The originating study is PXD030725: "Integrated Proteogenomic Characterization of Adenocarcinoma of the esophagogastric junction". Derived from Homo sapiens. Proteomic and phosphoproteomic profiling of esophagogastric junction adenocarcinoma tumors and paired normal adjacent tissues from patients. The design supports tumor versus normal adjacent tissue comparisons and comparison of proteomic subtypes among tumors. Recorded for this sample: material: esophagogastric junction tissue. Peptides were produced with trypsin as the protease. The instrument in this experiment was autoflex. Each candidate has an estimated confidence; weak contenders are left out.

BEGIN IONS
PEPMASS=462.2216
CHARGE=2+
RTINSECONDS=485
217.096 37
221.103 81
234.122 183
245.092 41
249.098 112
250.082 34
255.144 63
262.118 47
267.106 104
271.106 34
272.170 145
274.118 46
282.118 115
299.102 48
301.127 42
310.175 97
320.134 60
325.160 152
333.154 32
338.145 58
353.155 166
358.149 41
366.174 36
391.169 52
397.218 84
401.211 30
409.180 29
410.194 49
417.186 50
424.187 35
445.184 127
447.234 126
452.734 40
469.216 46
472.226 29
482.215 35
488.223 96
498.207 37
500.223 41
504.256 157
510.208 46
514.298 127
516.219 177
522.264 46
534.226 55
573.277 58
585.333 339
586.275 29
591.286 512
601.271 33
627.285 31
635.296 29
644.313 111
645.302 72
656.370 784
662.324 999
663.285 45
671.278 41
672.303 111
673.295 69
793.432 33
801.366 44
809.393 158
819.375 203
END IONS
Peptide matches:
1) NFASGHYK	very strong, 99%
Intensity explained: 44%; Cleavages seen: 6 of 7; Order taken from the database: Y7-K8
Labelled peaks:
m/z 662.324: y6
m/z 591.286: y5
m/z 234.122: a2
m/z 353.155: internal ASGH
m/z 809.393: y7
m/z 504.256: y4
m/z 445.184: internal SGHY
m/z 447.234: y3
m/z 282.118: internal SGH
m/z 644.313: y6-18
m/z 310.175: y2
m/z 645.302: y6-17
m/z 573.277: y5-18
m/z 262.118: b2
m/z 245.092: b2-17
m/z 358.149: internal GHY
m/z 333.154: b3
Probable second peptide in the scan: EHAALEPR (2+), giving b2 267.106, y2 272.170, b3 338.145, y3 401.211, b4 409.180, y4 514.298, b5 522.264, y5 585.333, y6 656.370, y7 793.432